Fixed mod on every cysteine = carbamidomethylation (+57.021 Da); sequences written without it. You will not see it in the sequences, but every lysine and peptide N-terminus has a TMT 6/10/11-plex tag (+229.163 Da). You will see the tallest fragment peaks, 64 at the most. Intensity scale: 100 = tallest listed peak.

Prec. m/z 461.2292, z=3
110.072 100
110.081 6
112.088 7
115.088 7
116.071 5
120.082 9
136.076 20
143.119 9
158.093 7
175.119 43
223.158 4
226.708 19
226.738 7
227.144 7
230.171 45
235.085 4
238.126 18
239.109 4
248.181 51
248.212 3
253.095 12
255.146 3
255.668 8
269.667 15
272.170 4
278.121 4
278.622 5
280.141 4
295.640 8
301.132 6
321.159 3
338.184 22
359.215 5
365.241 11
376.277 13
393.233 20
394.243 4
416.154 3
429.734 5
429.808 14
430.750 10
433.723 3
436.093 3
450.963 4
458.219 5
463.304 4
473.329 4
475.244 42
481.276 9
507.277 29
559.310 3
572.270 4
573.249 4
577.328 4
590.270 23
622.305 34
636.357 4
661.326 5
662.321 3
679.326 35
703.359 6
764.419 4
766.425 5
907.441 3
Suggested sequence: YNDGLDHYR
ID confidence: high
Modified residues: only the fixed ones; Molecular formula: C58[13C]4H89N16[15N]O19; Calculated mass: 1380.6625 Da; Share of listed intensity explained: 65%; Cleavages seen: 8 of 8; Precursor neutral mass: 1380.666 Da; Residues whose order the peaks leave open: none
Marked peaks: 175.119 y1; 338.184 y2; 475.244 y3; 238.126 y3²⁺; 590.270 y4; 295.640 y4²⁺; 703.359 y5; 393.233 b1; 507.277 b2; 622.305 b3; 679.326 b4; 907.441 b6; 158.093 y1-NH3; 321.159 y2-NH3; 458.219 y3-NH3; 573.249 y4-NH3; 661.326 b4-H2O; 365.241 a1; 253.095 int DH; 301.132 int HY; 416.154 int DHY; 110.072 imm. H; 112.088 imm. R-NH3; 136.076 imm. Y; 230.171 intact tag; 394.243 b1 iso1; 662.321 b4-H2O iso1

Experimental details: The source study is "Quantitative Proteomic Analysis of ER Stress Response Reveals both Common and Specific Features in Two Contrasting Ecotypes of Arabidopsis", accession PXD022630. Derived from Arabidopsis thaliana. Experimental condition: material: whole seedlings. Protease: trypsin. Measured on Q Exactive (HCD).